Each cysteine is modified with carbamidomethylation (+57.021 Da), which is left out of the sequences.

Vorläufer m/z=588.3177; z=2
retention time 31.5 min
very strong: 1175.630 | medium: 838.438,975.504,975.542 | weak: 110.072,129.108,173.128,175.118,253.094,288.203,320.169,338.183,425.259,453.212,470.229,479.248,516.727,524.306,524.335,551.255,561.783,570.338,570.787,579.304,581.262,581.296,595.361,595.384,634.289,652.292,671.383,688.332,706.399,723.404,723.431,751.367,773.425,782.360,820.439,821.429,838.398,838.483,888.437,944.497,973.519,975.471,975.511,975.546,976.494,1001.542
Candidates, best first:
#1 SLHDQAVHLR (confidence 99%)
Modifications: none | Monoisotopic mass: 1174.6207 Da | Mass error: +0.1 ppm | Bond coverage: 8 of 9 | Protein match: Myoferlin (D915_000973, A0A4E0RXP6) | Protein positions: 219-228 | Protein's organism: Fasciola hepatica | Measured neutral mass: 1174.621 Da | Residues whose order the peaks leave open: S1-L2
Peak labels: {"110.072": "Imm-H", "173.128": "a2", "175.118": "y1", "288.203": "y2", "320.169": "b3-H2O", "338.183": "b3", "425.259": "y3", "453.212": "b4", "479.248": "y8-H2O++", "524.335": "y4", "579.304": "precursor-H2O++", "581.262": "b5", "595.361": "y5", "634.289": "b6-H2O", "706.399": "y6-NH3", "723.431": "y6", "751.367": "b7", "820.439": "y7-H2O", "821.429": "y7-NH3", "838.438": "y7", "888.437": "b8", "975.511": "y8", "1175.630": "precursor"}

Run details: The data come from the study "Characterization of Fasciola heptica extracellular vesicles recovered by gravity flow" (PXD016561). The sample under study is from Fasciola hepatica. Sample details: material: extracellular vesicles from excretory-secretory products; time: adult stage, 5 h culture; extract: gravity flow dialysis isolation. Enzyme: trypsin.